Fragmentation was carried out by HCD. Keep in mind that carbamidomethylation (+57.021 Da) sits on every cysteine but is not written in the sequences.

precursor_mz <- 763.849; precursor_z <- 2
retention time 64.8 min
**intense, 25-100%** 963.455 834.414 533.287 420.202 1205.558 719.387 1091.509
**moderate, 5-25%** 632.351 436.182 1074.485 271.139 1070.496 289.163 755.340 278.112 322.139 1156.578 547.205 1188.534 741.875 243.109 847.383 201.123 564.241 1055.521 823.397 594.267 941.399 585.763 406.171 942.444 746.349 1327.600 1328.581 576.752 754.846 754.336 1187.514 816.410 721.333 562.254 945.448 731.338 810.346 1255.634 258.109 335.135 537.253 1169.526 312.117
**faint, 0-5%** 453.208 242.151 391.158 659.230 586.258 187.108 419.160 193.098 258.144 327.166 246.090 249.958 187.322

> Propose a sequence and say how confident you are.
TGYNQEDSVIMNR (99%)

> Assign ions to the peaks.
963.455 y8, 834.414 y7, 533.287 y4, 420.202 y3, 1205.558 y10, 719.387 y6, 1091.509 y9, 632.351 y5, 436.182 b4, 1074.485 y9-NH3, 289.163 y2, 755.340 precursor-NH3²⁺, 278.112 int. YN, 322.139 b3, 1188.534 y10-NH3, 243.109 int. NQ, 564.241 b5, 406.171 int. YNQ, 754.846 precursor-H2O²⁺, 816.410 y7-H2O, 945.448 y8-H2O, 258.109 int. QE, 335.135 int. GYN, 537.253 y9-H2O²⁺, 187.108 int. SV, 419.160 b4-NH3, 246.090 int. MN

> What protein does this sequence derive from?
DNA-directed RNA polymerase II subunit RPB2 (POLR2B, P30876), residues 786 to 798.

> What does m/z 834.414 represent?
At m/z 834.414: y7, corresponding to the last 7 residues (DSVIMNR), charge 1+.

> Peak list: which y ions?
y2, y3, y4, y5, y6, y7, y8, y9 and y10.